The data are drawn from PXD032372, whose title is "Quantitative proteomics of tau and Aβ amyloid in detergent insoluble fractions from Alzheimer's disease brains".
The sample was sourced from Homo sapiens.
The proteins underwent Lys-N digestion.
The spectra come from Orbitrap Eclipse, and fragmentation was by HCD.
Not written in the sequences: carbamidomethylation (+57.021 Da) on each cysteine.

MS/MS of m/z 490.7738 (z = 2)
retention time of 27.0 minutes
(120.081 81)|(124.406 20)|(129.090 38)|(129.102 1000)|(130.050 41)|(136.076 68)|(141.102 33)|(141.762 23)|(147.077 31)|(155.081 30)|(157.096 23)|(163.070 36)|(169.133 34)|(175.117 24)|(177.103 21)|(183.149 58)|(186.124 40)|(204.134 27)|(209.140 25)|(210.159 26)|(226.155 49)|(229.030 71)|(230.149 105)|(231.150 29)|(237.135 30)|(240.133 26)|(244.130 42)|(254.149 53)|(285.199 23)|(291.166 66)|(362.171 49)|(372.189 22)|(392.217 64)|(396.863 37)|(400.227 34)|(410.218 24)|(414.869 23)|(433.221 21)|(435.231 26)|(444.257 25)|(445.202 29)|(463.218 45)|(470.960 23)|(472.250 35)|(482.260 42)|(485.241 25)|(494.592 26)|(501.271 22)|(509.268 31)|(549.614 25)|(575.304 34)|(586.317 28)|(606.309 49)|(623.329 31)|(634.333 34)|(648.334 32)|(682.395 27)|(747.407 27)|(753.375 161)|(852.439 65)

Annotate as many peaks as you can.
753.375 y7
120.081 imm(F)
291.166 y3
852.439 y8
392.217 y4
606.309 y6
482.260 precursor-NH3^2+
163.070 y2
472.250 b4-H2O
210.159 b2-H2O

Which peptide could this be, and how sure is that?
{"KVFDVTKGS": 0.99}

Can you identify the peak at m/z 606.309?
The ion y6 accounts for m/z 606.309: the last 6 residues (DVTKGS), charge 1+.

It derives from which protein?
Membrane-associated progesterone receptor component 2 (PGRMC2, O15173), residues 126 to 134.